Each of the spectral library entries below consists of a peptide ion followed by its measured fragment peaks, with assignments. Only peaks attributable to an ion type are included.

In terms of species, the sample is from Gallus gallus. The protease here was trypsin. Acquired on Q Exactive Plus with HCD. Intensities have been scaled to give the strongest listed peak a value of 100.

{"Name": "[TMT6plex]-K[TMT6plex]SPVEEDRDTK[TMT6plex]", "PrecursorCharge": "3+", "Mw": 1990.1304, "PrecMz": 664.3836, "peaks": [[658.707, 100, "p-NH3 3+"], [230.170, 65, "whole tag"], [374.729, 55, "y4 2+"], [432.242, 45, "y5 2+"], [477.321, 29, "y2"], [658.378, 21, "p-H2O 3+"], [587.429, 19, "b1"], [376.276, 18, "y1"], [757.914, 17, "b9 2+"], [702.861, 17, "y10 2+"], [496.763, 12, "y6 2+"], [435.795, 11, "b4 2+"], [999.623, 10, "b5"], [1243.689, 10, "b7"], [748.448, 10, "y4"], [749.406, 8, "b9-NH3 2+"], [337.734, 8, "b2 2+"], [1128.679, 7, "b6"], [592.356, 7, "y3"], [500.317, 7, "b5 2+"]]}
Conf.: 0.99

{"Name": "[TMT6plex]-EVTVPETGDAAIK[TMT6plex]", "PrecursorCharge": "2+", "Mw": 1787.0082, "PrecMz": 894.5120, "peaks": [[559.328, 100, "b3"], [1130.623, 97, "y9"], [658.396, 81, "b4"], [376.275, 68, "y1"], [230.170, 65, "whole tag"], [359.212, 54, "b1"], [631.432, 48, "y4"], [458.280, 40, "b2"], [489.359, 31, "y2"], [640.385, 27, "b4-H2O"], [630.401, 23, "a4"], [541.317, 19, "b3-H2O"], [331.217, 16, "a1"], [904.531, 14, "y7"], [430.285, 13, "a2"], [885.497, 13, "p-H2O 2+"], [560.400, 12, "y3"], [1330.739, 10, "y11"], [1229.683, 10, "y10"], [1157.587, 9, "b9"], [803.481, 9, "y6"], [500.200, 8, "internal PETGD"], [884.493, 7, "b6"], [1299.650, 6, "b11"], [531.332, 5, "a3"], [746.459, 5, "y5"], [1112.614, 5, "y9-H2O"], [227.103, 5, "internal PE"], [1033.574, 4, "y8"], [565.815, 4, "y9 2+"], [328.150, 3, "internal PET"], [1228.620, 3, "b10"]]}
Conf.: 0.99

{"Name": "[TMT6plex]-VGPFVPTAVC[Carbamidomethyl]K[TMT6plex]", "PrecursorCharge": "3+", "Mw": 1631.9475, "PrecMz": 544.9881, "peaks": [[536.305, 100, "y2"], [630.380, 99, "b4"], [729.447, 73, "b5"], [376.275, 58, "y1"], [701.453, 57, "a5"], [602.385, 51, "a4"], [230.170, 44, "whole tag"], [181.097, 38, "internal PT-H2O"], [635.373, 34, "y3"], [386.259, 33, "b2"], [706.409, 30, "y4"], [252.134, 25, "internal PTA-H2O"], [329.237, 23, "b1"], [904.507, 19, "y6"], [171.112, 18, "internal AV"], [807.456, 17, "y5"], [199.107, 15, "internal PT"], [270.144, 14, "internal PTA"], [268.656, 11, "y2 2+"], [301.243, 11, "a1"], [120.081, 9, "Imm-F"], [143.118, 8, "internal AV-CO"], [318.190, 6, "y3 2+"], [886.498, 6, "y6-H2O"], [452.760, 6, "y6 2+"], [155.081, 5, "internal GP"], [483.313, 5, "b3"], [369.213, 4, "internal VPTA"], [998.578, 4, "b8"], [133.043, 4, "Imm-C(cam)"], [927.540, 3, "b7"], [260.143, 3, "y2-NH3 2+"], [909.528, 3, "b7-H2O"], [173.092, 3, "internal TA"]]}
Conf.: 0.99

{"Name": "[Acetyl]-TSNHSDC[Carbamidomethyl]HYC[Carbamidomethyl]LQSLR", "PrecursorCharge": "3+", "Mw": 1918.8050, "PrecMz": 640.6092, "peaks": [[110.071, 100, "Imm-H"], [776.407, 38, "y6"], [175.118, 37, "y1"], [939.468, 31, "y7"], [136.075, 24, "Imm-Y"], [616.376, 18, "y5"], [503.292, 14, "y4"], [158.092, 13, "y1-NH3"], [298.096, 12, "internal C[Carbamidomethyl]H"], [375.234, 9, "y3"], [213.086, 9, "b2-H2O"], [844.282, 9, "b7"], [1076.528, 8, "y8"], [116.070, 8, "a1"], [684.250, 7, "b6"], [538.766, 7, "y8 2+"], [324.101, 7, "internal YC[Carbamidomethyl]"], [618.783, 5, "y9 2+"], [486.260, 5, "y4-NH3"], [133.043, 5, "Imm-C(cam)"], [482.198, 5, "b4"], [144.065, 5, "b1"], [652.720, 4, "b10 2+"], [112.087, 4, "Imm-R-NH3"], [827.252, 4, "b7-NH3"], [759.374, 4, "y6-NH3"]]}
Conf.: 0.99

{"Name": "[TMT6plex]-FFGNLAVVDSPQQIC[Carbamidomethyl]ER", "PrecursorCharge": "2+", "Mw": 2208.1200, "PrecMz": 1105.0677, "peaks": [[1017.474, 100, "y8"], [230.169, 60, "whole tag"], [377.238, 49, "b1"], [879.490, 49, "b6"], [695.368, 45, "b4"], [1192.651, 36, "b9"], [808.453, 33, "b5"], [978.557, 30, "b7"], [1401.676, 22, "y12"], [349.245, 21, "a1"], [524.306, 21, "b2"], [175.119, 20, "y1"], [1231.558, 20, "y10"], [930.449, 17, "y7"], [581.328, 14, "b3"], [667.376, 14, "a4"], [1832.868, 14, "y16"], [780.458, 14, "a5"], [1132.512, 13, "y9"], [1077.628, 11, "b8"], [1096.053, 11, "p-H2O 2+"], [1279.675, 10, "b10"], [354.176, 9, "internal PQQ"], [226.118, 8, "internal PQ"], [496.313, 7, "a2"], [464.193, 6, "y3"], [1330.641, 6, "y11"], [577.277, 5, "y4"]]}
Conf.: 0.99